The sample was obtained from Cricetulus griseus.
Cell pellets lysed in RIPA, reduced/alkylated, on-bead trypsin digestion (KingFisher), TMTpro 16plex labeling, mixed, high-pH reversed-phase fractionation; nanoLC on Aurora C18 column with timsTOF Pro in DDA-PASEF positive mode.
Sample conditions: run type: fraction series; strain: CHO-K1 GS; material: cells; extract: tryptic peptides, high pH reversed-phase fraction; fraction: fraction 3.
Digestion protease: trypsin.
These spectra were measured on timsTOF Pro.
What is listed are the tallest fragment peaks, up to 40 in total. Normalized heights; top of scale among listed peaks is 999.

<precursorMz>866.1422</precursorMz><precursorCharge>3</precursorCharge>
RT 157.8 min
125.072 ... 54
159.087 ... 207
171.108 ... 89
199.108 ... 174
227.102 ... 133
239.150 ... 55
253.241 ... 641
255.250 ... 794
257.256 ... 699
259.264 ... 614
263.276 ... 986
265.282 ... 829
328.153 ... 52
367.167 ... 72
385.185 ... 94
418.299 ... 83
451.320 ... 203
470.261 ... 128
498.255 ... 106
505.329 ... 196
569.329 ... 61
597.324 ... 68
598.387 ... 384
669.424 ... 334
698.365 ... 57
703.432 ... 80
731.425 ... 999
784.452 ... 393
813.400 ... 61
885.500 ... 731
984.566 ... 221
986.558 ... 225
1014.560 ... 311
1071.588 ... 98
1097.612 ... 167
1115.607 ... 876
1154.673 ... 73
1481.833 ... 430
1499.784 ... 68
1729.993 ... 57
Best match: [TMTpro]-LSPEPWTPETGLVTDAFK[TMTpro]
Posterior probability: 99%
Mass error: -1.3 ppm
Intensity explained: 53%
Cleavages seen: 13 of 17
Observed mass: 2595.405 Da
Order taken from the database: P3-E4, P5-W6, P8-T10
Matched peaks: [(199.108, "int TP"), (227.102, "int PE"), (328.153, "int TPE"), (385.185, "int PWT"), (418.299, "b(1)"), (451.320, "y(1)"), (498.255, "int PETGL"), (505.329, "b(2)"), (569.329, "y(8)-NH3(2+)"), (597.324, "int PETGLV"), (598.387, "y(2)"), (669.424, "y(3)"), (703.432, "a(4)"), (731.425, "b(4)"), (784.452, "y(4)"), (885.500, "y(5)"), (984.566, "y(6)"), (986.558, "a(6)"), (1014.560, "b(6)"), (1115.607, "b(7)"), (1154.673, "y(8)"), (1481.833, "y(11)"), (1499.784, "b(11)")]